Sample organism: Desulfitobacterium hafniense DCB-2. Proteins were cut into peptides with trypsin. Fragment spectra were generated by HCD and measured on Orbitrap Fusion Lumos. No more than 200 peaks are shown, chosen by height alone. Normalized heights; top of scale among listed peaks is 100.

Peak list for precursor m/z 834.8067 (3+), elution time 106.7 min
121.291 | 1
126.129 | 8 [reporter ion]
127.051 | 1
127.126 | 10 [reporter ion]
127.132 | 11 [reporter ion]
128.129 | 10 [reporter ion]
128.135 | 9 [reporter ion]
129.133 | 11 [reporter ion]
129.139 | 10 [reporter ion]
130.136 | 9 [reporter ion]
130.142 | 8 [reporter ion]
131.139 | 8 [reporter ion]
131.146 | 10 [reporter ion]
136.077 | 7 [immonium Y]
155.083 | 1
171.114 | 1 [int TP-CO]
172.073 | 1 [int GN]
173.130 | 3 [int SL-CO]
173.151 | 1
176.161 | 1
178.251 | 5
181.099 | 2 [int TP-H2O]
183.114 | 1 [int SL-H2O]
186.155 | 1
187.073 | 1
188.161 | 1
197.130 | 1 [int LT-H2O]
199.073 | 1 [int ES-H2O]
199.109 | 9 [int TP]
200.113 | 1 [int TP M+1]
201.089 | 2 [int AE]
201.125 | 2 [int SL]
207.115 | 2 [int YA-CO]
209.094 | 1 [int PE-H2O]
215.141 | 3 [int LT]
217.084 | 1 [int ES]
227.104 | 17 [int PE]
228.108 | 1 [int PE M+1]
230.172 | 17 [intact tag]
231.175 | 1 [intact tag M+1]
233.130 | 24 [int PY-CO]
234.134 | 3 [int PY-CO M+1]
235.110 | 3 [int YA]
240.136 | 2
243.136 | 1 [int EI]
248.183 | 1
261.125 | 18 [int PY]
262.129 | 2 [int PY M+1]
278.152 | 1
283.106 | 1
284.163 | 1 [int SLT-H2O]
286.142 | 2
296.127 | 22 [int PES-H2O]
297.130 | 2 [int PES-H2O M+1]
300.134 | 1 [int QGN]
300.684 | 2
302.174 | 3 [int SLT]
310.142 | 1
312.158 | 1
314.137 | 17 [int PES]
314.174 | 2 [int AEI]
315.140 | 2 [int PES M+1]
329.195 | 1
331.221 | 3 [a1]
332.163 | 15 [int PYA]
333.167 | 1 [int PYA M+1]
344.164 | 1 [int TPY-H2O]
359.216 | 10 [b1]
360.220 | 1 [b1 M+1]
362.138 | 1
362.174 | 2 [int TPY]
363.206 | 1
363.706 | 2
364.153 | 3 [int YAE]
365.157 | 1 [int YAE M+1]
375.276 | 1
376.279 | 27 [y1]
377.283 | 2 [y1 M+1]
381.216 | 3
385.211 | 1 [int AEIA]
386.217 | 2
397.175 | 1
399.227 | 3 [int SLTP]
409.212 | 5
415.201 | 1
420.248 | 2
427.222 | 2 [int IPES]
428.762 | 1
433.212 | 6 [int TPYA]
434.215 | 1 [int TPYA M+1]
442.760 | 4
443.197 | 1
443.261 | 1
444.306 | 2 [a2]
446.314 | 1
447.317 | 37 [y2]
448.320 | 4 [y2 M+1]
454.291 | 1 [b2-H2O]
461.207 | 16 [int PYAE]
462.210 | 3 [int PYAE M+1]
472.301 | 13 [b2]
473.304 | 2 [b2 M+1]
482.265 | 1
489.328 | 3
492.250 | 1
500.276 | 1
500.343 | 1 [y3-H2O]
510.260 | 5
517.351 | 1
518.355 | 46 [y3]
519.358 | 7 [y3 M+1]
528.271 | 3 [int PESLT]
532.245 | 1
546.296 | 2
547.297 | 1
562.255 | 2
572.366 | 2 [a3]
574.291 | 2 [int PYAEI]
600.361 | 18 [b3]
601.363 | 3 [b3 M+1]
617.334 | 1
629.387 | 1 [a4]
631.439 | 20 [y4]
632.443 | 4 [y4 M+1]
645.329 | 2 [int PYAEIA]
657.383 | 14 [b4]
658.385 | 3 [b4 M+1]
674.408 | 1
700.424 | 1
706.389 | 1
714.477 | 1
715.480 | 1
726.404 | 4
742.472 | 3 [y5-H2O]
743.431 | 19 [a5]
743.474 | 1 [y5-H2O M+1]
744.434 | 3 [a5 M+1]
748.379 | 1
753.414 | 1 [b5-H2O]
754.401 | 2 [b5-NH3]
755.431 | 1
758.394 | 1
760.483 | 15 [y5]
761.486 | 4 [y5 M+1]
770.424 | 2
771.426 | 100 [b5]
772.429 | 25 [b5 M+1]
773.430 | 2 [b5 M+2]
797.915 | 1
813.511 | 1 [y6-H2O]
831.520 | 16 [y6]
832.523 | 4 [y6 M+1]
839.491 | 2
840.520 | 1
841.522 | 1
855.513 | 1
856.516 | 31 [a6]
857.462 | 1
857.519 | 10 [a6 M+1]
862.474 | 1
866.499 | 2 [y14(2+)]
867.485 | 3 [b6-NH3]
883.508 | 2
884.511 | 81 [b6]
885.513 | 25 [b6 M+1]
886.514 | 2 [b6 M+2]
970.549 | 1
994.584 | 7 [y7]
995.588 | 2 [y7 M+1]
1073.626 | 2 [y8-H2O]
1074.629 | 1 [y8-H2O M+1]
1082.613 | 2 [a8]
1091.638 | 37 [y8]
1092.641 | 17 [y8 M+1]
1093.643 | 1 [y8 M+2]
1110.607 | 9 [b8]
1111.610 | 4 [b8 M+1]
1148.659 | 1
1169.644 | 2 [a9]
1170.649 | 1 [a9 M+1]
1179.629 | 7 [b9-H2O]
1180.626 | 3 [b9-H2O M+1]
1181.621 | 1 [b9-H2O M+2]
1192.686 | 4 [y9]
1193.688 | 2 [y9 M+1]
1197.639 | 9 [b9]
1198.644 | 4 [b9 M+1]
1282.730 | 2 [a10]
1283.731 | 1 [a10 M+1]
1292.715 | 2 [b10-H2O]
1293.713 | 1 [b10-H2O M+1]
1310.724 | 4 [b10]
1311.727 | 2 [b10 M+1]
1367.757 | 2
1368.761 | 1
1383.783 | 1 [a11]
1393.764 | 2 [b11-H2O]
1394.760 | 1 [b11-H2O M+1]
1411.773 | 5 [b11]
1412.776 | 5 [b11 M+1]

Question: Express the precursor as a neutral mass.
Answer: 2501.398 Da, the result of (m/z minus 1.00728) times 3.

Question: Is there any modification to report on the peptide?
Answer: Reportable modification: yes; a TMT 6/10/11-plex tag on the N-terminus and a TMT 6/10/11-plex tag on K19.

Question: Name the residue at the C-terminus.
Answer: The residue is lysine (K).

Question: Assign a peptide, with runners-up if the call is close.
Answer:
1) [+229.1629]-ELQGNIPESLTPYAEIAAK[+229.1629] (0.99)

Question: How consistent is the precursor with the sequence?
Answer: Calculation gives m/z 834.8000, hence an error of +8.0 ppm.